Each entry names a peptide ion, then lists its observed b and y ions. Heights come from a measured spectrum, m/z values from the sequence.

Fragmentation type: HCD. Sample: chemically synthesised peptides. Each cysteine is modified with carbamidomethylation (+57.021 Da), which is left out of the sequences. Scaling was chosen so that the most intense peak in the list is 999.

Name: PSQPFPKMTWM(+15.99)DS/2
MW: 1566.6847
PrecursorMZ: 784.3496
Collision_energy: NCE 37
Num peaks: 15
106.0499 61 y1
185.0921 590 b2
221.0768 260 y2
313.1506 999 b3
368.1122 508 y3
410.2034 246 b4
554.1915 172 y4
557.2719 211 b5
655.2392 58 y5
786.2797 43 y6
914.3746 65 y7
1011.4274 895 y8
1014.5077 64 b9
1158.4958 130 y9
1255.5486 293 y10

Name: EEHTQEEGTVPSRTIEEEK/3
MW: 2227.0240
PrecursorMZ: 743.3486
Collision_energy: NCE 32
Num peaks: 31
147.1128 434 y1
259.0925 78 b2
276.1554 589 y2
396.1514 543 b3
405.1980 128 y3
497.1991 247 b4
521.2096 30 b9(2+)
534.2406 37 y4
544.7828 485 y9(2+)
594.3170 95 y10(2+)
625.2576 158 b5
673.3515 266 y12(2+)
737.8728 216 y13(2+)
748.3723 25 y6
754.3002 131 b6
791.3606 21 b14(2+)
802.3941 374 y14(2+)
847.9026 155 b15(2+)
866.4234 402 y15(2+)
883.3428 117 b7
912.4240 189 b16(2+)
916.9473 999 y16(2+)
940.3643 71 b8
976.9453 291 b17(2+)
985.4767 198 y17(2+)
991.5055 36 y8
1041.4666 195 b18(2+)
1088.5582 697 y9
1140.4803 64 b10
1187.6266 31 y10
1345.6958 35 y12

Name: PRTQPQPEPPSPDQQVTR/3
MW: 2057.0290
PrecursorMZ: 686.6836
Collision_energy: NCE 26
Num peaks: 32
175.1190 4 y1
254.1611 9 b2
276.1666 5 y2
290.6637 10 b5(2+)
354.6930 118 b6(2+)
375.2350 2 y3
403.2194 42 b7(2+)
422.2196 46 y7(2+)
465.7356 5 y8(2+)
467.7407 176 b8(2+)
483.2674 58 b4
503.2936 2 y4
514.2620 25 y9(2+)
516.2671 37 b9(2+)
562.7884 999 y10(2+)
564.7935 10 b10(2+)
580.3202 7 b5
608.3094 25 b11(2+)
631.3522 17 y5
675.8361 46 y12(2+)
708.3787 233 b6
746.3792 5 y6
788.3917 12 y14(2+)
843.4319 54 y7
930.4639 22 y8
934.4741 343 b8
1027.5167 88 y9
1031.5269 7 b9
1124.5695 181 y10
1215.6117 8 b11
1253.6121 4 y11
1350.6648 19 y12

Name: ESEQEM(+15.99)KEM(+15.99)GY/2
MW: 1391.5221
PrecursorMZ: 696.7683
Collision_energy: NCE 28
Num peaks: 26
182.0812 381 y1
217.0819 230 b2
239.1026 999 y2
322.1414 90 y5(2+)
346.1245 146 b3
386.1380 551 y3
439.6816 12 b7(2+)
460.1804 27 y7(2+)
474.1831 169 b4
504.2029 135 b8(2+)
524.2097 270 y8(2+)
577.7206 272 b9(2+)
588.7310 203 y9(2+)
603.2256 140 b5
606.2314 157 b10(2+)
632.2470 133 y10(2+)
643.2756 675 y5
750.2610 89 b6
790.3110 673 y6
878.3560 60 b7
919.3536 734 y7
1007.3986 222 b8
1047.4121 257 y8
1154.4340 121 b9
1176.4547 120 y9
1211.4554 39 b10

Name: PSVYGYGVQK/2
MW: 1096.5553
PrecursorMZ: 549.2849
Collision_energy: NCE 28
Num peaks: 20
147.1128 147 y1
185.0921 802 b2
275.1714 161 y2
284.1605 518 b3
374.2398 38 y3
407.7083 22 y7(2+)
431.2613 177 y4
447.2238 138 b4
457.2425 30 y8(2+)
500.7585 10 y9(2+)
504.2453 28 b5
594.3246 138 y5
651.3461 680 y6
667.3086 48 b6
724.3301 44 b7
814.4094 999 y7
823.3985 48 b8
913.4778 564 y8
951.4570 35 b9
1000.5098 662 y9

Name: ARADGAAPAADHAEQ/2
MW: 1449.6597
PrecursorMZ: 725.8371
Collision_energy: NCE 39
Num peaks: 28
147.0764 37 y1
228.1455 31 b2
276.1190 5 y2
299.1826 13 b3
307.1562 6 b7(2+)
347.1561 5 y3
355.6826 59 b8(2+)
391.2012 29 b9(2+)
414.2096 265 b4
426.7198 15 b10(2+)
471.2310 17 b5
484.2150 50 y4
542.2681 69 b6
552.7627 336 b12(2+)
588.2812 111 b13(2+)
599.2420 13 y5
613.3052 339 b7
652.8026 70 b14(2+)
670.2791 8 y6
710.3580 14 b8
741.3162 4 y7
781.3951 103 b9
838.3690 21 y8
852.4323 108 b10
909.4061 7 y9
967.4592 999 b11
1037.4647 4 y11
1104.5181 17 b12

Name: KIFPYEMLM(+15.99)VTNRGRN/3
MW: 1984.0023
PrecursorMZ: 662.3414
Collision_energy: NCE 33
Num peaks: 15
133.0608 122 y1
242.1863 188 b2
325.1891 40 b5(2+)
346.1833 41 y3
389.2547 241 b3
408.7254 19 y7(2+)
482.2431 23 y8(2+)
538.7851 68 y9(2+)
604.3054 98 y10(2+)
668.8267 113 y11(2+)
742.3698 135 b12(2+)
750.3583 282 y12(2+)
798.8847 999 y13(2+)
872.4189 734 y14(2+)
928.9609 149 y15(2+)

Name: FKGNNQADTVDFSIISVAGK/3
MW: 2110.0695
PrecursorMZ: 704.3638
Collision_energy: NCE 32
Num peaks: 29
147.1128 152 y1
204.1343 233 y2
275.1714 470 y3
276.1707 172 b2
345.1719 25 b6(2+)
374.2398 229 y4
438.2039 73 b8(2+)
447.2350 69 b4
461.2718 783 y5
461.2738 783 y9(2+)
488.7278 178 b9(2+)
538.2620 23 b10(2+)
561.2780 99 b5
574.3559 999 y6
595.7755 132 b11(2+)
687.4399 413 y7
689.3365 141 b6
712.8257 28 b13(2+)
760.3737 179 b7
774.4720 831 y8
875.4006 251 b8
921.5404 358 y9
976.4483 297 b9
1036.5674 704 y10
1075.5167 120 b10
1135.6357 72 y11
1190.5437 232 b11
1236.6835 23 y12
1424.6440 26 b13

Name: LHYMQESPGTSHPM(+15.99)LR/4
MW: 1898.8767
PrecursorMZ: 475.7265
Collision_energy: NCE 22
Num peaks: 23
175.1190 2 y1
251.1503 32 b2
266.6492 22 y4(2+)
337.1600 24 b5(2+)
337.8395 277 y9(3+)
366.8502 53 y10(3+)
378.6947 5 y6(2+)
401.6812 76 b6(2+)
414.2136 35 b3
429.2185 14 y7(2+)
445.1973 93 b7(2+)
452.5506 5 y12(3+)
457.7293 101 y8(2+)
506.2556 999 y9(2+)
532.2912 54 y4
545.2541 64 b4
549.7717 168 y10(2+)
614.2930 54 y11(2+)
669.3501 14 y5
673.3126 83 b5
802.3552 130 b6
889.3873 39 b7
914.4512 4 y8

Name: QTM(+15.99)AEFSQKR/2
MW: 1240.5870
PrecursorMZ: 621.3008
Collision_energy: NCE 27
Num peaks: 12
175.1190 520 y1
230.1135 299 b2
303.2139 129 y2
377.1489 105 b3
431.2725 132 y3
433.2299 105 y7(2+)
506.7477 699 y8(2+)
518.3045 624 y4
665.3729 999 y5
794.4155 783 y6
865.4526 936 y7
1012.4880 815 y8

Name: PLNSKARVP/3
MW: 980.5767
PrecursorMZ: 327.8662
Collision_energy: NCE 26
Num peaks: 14
116.0706 241 y1
211.1441 140 b2
215.1390 41 y2
285.6897 54 y5(2+)
325.1870 124 b3
329.2057 197 y6(2+)
371.2401 157 y3
384.2298 133 b7(2+)
386.2272 388 y7(2+)
442.2773 999 y4
442.7693 648 y8(2+)
570.3722 155 y5
657.4042 392 y6
771.4471 57 y7

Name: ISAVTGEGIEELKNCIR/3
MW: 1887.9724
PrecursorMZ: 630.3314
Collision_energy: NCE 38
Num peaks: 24
175.1190 771 y1
201.1234 874 b2
272.1605 327 b3
288.2030 99 y2
402.2314 86 y6(2+)
448.2337 275 y3
531.2740 182 y8(2+)
562.2766 805 y4
587.8161 87 y9(2+)
616.3268 438 y10(2+)
680.8481 119 y11(2+)
690.3716 673 y5
709.3588 542 y12(2+)
759.8827 755 y13(2+)
803.4556 595 y6
809.4169 182 y14(2+)
888.4515 211 y16(2+)
932.4982 610 y7
1061.5408 999 y8
1174.6249 103 y9
1231.6464 517 y10
1360.6890 128 y11
1417.7104 225 y12
1518.7581 246 y13

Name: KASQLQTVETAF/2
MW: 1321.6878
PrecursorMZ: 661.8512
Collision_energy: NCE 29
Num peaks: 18
166.0863 999 y1
200.1394 26 b2
237.1234 779 y2
338.1711 209 y3
379.2138 145 b7(2+)
415.2299 96 b4
428.7480 184 b8(2+)
467.2137 98 y4
493.2693 240 b9(2+)
528.3140 250 b5
543.7931 381 b10(2+)
579.3117 92 b11(2+)
656.3726 379 b6
757.4203 513 b7
856.4887 874 b8
985.5313 712 b9
1086.5790 473 b10
1157.6161 298 b11